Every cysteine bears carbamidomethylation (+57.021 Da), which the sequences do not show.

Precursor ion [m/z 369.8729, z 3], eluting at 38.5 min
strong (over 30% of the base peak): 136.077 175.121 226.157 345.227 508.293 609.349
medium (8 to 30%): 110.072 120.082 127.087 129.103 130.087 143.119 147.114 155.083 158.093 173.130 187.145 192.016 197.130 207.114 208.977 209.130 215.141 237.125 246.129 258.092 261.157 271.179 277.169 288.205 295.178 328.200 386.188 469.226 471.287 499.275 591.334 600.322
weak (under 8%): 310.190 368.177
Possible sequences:
  KPCITYGLR (confidence 99%)
Modifications: only the fixed ones
Calculated mass: 1106.5907 Da
Error: +5.6 ppm
Backbone bonds with an ion: 7 of 8
Source protein: Cytosolic non-specific dipeptidase (CNDP2, Q96KP4)
Protein's organism: Homo sapiens
Precursor neutral mass: 1106.597 Da
Fragment matches: immonium Y (136.077), y3 (345.227), y1 (175.121), y4 (508.293), b2 (226.157), b3 (386.188), int PC (258.092), b4 (499.275), y1-17 (158.093), y2 (288.205), int IT-28 (187.145), b5 (600.322), int IT (215.141), y3-17 (328.200), b2-17 (209.130), y2-17 (271.179), int IT-18 (197.130), y5-18 (591.334), b3-18 (368.177)

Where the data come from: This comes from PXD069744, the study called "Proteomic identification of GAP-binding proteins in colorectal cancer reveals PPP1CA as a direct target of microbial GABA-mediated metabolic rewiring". Sample source (organism): Homo sapiens. Experimental condition: strain: RKO; material: cell lysate; health: colorectal cancer; treatment: vehicle (DMSO). Digest: trypsin. The peptide ions were fragmented by HCD; the mass spectrometer was Orbitrap Fusion Lumos.